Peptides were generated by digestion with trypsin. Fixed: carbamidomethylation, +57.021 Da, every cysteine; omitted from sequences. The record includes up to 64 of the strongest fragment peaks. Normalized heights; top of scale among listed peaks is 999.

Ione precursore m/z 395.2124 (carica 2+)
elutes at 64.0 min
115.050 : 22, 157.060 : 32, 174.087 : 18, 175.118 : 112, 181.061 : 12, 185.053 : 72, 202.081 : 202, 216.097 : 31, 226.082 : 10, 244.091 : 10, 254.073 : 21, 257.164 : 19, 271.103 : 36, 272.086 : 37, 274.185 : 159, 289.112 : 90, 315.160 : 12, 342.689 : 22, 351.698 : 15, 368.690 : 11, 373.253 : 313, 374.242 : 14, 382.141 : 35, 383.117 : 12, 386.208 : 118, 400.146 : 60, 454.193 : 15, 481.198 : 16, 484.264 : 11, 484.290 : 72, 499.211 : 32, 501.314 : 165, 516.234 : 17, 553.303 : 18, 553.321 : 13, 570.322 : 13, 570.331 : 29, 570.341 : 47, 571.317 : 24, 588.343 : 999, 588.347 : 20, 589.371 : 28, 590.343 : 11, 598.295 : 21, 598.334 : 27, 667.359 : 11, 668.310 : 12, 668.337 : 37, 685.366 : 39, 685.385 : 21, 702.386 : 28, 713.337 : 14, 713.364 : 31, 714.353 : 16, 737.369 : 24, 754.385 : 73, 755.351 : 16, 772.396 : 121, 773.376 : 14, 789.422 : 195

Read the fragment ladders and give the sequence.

Given a precursor m/z of 395.2124 and a charge of 2+, the neutral mass equals 788.410 Da.

We read the y series from the C-terminus, starting from water plus a proton (19.018):
y1 175.118: +156.100 = R
y2 274.185: +99.067 = V
y3 373.253: +99.068 = V
y4 501.314: +128.061 = Q
y5 588.347: +87.033 = S
y6 702.386: +114.039 = N
The last y ion falls 87.03 short of MH+, which corresponds to S

b series, N-terminal end first, starting from the mass of a proton (1.007):
b2 202.081: +201.074 = tentatively N + S, order unknown
b3 289.112: +87.031 = S
b5 516.234: +227.122 = tentatively A + R, or L/I + N, or Q + V, order unknown
From the final b ion to the whole peptide (MH+ minus water): 255.17 = tentatively R + V, order unknown

The peptide assignment is SNSQVVR, for which the calculated mass is 788.414 Da.

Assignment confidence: 0.99
Fragment assignments: y1+ (175.118), y2+ (274.185), y3+ (373.253), y4+ (501.314), y5+ (588.347), y6+ (702.386), y6++ (351.698), b2+ (202.081), b3+ (289.112), b5+ (516.234), y2-NH3+ (257.164), y4-NH3+ (484.290), y5-H2O+ (570.341), y5-NH3+ (571.317), y6-NH3+ (685.366), y6-H2O++ (342.689), b2-NH3+ (185.053), b3-H2O+ (271.103), b3-NH3+ (272.086), b4-NH3+ (400.146), b5-NH3+ (499.211), a2+ (174.087), parent-H2O++ (386.208), parent+ (789.422), internal SQ (216.097)